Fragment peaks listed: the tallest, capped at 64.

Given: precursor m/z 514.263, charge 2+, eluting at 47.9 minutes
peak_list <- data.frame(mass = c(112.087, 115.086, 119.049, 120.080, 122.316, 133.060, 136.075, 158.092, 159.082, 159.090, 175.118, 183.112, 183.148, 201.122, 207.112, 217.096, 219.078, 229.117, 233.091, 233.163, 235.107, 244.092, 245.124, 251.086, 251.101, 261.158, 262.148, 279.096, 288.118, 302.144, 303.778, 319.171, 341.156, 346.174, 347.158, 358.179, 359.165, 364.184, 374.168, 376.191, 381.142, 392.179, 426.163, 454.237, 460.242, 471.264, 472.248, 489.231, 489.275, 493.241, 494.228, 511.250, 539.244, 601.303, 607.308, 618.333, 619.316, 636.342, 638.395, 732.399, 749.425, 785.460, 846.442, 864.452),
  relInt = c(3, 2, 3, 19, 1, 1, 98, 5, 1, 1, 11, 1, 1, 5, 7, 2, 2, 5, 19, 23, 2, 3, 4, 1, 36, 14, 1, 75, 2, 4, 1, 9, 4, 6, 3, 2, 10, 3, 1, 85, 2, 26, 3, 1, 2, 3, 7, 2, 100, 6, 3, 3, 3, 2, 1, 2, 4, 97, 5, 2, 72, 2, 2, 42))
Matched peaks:
* 175.118 = y1
* 262.148 = y2
* 319.171 = y3
* 376.191 = y4
* 489.275 = y5
* 636.342 = y6
* 749.425 = y7
* 864.452 = y8
* 279.096 = b2
* 392.179 = b3
* 539.244 = b4
* 158.092 = y1-NH3
* 245.124 = y2-NH3
* 302.144 = y3-NH3
* 358.179 = y4-H2O
* 359.165 = y4-NH3
* 471.264 = y5-H2O
* 472.248 = y5-NH3
* 618.333 = y6-H2O
* 619.316 = y6-NH3
* 732.399 = y7-NH3
* 846.442 = y8-H2O
* 374.168 = b3-H2O
* 251.101 = a2
* 364.184 = a3
* 511.250 = a4
* 201.122 = int. DL-CO
* 229.117 = int. DL
* 233.163 = int. LF-CO
* 261.158 = int. LF
* 112.087 = immonium R-NH3
* 120.080 = immonium F
* 136.075 = immonium Y
Plausible peptides: {"YDLFLGGSR": "99%"}
Molecular formula: C47H70N12O14
Theoretical neutral mass: 1026.5134 Da
Share of listed intensity explained: 89%
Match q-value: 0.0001
Source protein: chitinase (LOC116307000, A0A6P8J0J2)
Specificity: one end was not made by the enzyme

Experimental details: Organism(s): Actinia fragacea. Protein digestion was performed with trypsin. The spectra come from Q Exactive HF, and fragmentation was by HCD.